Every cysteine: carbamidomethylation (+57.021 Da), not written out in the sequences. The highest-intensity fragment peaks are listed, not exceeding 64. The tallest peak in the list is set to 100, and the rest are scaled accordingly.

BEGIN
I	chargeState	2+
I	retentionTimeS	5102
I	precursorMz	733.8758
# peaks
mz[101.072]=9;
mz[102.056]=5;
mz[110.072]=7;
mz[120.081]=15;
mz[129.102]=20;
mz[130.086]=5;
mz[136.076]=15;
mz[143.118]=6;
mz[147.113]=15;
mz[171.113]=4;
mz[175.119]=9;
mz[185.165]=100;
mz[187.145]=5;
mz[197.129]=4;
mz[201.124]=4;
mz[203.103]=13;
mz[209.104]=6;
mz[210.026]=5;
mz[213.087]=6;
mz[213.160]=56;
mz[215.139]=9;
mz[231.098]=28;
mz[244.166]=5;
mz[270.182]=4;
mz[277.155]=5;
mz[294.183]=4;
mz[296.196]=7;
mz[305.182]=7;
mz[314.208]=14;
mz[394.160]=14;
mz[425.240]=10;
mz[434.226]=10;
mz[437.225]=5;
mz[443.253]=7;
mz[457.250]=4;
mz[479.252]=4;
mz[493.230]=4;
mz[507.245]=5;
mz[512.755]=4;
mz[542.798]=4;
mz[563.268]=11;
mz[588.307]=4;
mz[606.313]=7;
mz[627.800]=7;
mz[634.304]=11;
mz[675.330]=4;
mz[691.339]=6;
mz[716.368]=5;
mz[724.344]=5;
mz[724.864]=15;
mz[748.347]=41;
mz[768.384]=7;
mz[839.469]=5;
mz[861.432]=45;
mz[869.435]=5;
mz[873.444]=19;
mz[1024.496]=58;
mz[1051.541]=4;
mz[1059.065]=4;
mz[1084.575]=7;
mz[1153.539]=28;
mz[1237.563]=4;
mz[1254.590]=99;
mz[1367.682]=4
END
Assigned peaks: y(1) +K (147.113); y(3) +SA (305.182); y(4) +E (434.226); y(5) +Q(deam) (563.268); y(6) +A (634.304); y(7) +N (748.347); y(8) +L (861.432); y(9) +Y (1024.496); y(9)²⁺ (512.755); y(10) +E (1153.539); y(11) +T (1254.590); y(11)²⁺ (627.800); y(12) +I (1367.682); b(2) +VI (213.160); b(3) +T (314.208); b(4) +E (443.253); b(5) +Y (606.313); y(1)-H2O (129.102); y(1)-NH3 (130.086); y(2)-NH3 (201.124); y(11)-NH3 (1237.563); y(12)-H2O²⁺ (675.330); b(3)-H2O (296.196); b(4)-H2O (425.240); b(5)-H2O (588.307); a(2) (185.165); precursor-H2O²⁺ (724.864); internal-IT-CO (187.145); internal-IT-H2O (197.129); internal-TE-CO (203.103); internal-TE-H2O (213.087); internal-IT (215.139); internal-TE (231.098); internal-YL (277.155); internal-TEY (394.160); internal-ITEY (507.245); Imm-E (102.056); Imm-Y (136.076)
Matches:
- VITEYLNAQ(deam)ESAK - 99%
Modified residues: deamidation on Q9
Theoretical neutral mass: 1465.7300 Da
Error: +4.8 ppm
Backbone bonds with an ion: 11 of 12
Protein match: Staphylococcal nuclease domain-containing protein 1 (SND1, Q7KZF4)
Organism: Homo sapiens
Measured neutral mass: 1465.737 Da
Residues the ladder does not order: S11-A12

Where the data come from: Organism of origin: Homo sapiens. Experimental condition: material: glioblastoma cell line cells. Ion dissociation was performed by HCD.